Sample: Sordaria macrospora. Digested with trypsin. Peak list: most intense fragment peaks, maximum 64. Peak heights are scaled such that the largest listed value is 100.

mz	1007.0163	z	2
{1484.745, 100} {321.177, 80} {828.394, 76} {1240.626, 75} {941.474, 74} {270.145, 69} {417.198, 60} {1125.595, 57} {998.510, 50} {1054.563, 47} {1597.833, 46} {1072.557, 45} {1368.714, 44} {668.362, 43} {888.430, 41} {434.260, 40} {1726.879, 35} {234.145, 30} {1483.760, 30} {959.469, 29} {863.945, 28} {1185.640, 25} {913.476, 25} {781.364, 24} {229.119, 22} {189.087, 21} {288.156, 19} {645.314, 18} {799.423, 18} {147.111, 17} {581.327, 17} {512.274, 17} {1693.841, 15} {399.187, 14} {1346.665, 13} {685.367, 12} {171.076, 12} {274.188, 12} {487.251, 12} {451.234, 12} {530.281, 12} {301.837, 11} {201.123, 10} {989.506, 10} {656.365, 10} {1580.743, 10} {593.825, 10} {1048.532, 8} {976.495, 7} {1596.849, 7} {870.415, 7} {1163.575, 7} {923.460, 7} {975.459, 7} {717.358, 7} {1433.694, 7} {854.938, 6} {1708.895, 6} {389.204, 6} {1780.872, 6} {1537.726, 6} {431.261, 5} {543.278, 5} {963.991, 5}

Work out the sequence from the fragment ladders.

A precursor at m/z 1007.0163 with charge 2+ means a neutral mass of 2012.018 Da.

y ladder from the C-terminus, baseline water + proton = 19.018:
y1 147.111: +128.093 = K
y2 234.145: +87.034 = S
y3 321.177: +87.032 = S
y4 434.260: +113.083 = L/I
y5 581.327: +147.067 = F
y6 668.362: +87.035 = S
y7 828.394: +160.032 = C(+57.02)
y8 941.474: +113.080 = L/I
y9 1054.563: +113.089 = L/I
y10 1125.595: +71.032 = A
y11 1240.626: +115.031 = D
y12 1368.714: +128.088 = K
y13 1483.760: +115.046 = D
y14 1596.849: +113.089 = L/I
Delta mass, final y ion to intact peptide (MH+): 416.18 = an open gap

With a proton (1.007) as the starting point, the b ladder from the N-terminus reads:
b2 189.087: +188.080 = a gap that may be G + M, or S + T (this step gives no order)
b3 288.156: +99.069 = V
b4 417.198: +129.042 = E
b5 530.281: +113.083 = L/I
b6 645.314: +115.033 = D
b8 888.430: +243.116 = a gap that may be D + K, or G + W, or R + S (this step gives no order)
b9 959.469: +71.039 = A
b10 1072.557: +113.088 = L/I
b11 1185.640: +113.083 = L/I

Combined: [188.080 Da]VELDKDALLC[+57.0215]SFLSSK. These steps give only the mass of each gap. I and L are not distinguished.

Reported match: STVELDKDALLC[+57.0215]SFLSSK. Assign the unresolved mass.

ST accounts for the 188.080 gap (calc. 188.080).
Whole peptide: calculated 2012.014 Da, measured 2012.018.

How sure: high
Assignments:
ion	m/z
y1	147.111
b2-H2O	171.076
b2	189.087
int(TV)	201.123
int(VE)	229.119
y2	234.145
b3-H2O	270.145
b3	288.156
y3	321.177
a4	389.204
b4-H2O	399.187
b4	417.198
y4	434.260
b5-H2O	512.274
b5	530.281
y5	581.327
b6	645.314
y6	668.362
y7	828.394
y15-NH3^2	854.938
b8-H2O	870.415
b8	888.430
y8-H2O	923.460
y8	941.474
b9	959.469
prec-NH3^2	998.510
y9	1054.563
b10	1072.557
y10	1125.595
b11	1185.640
y11	1240.626
y12	1368.714
y13	1483.760
y14	1596.849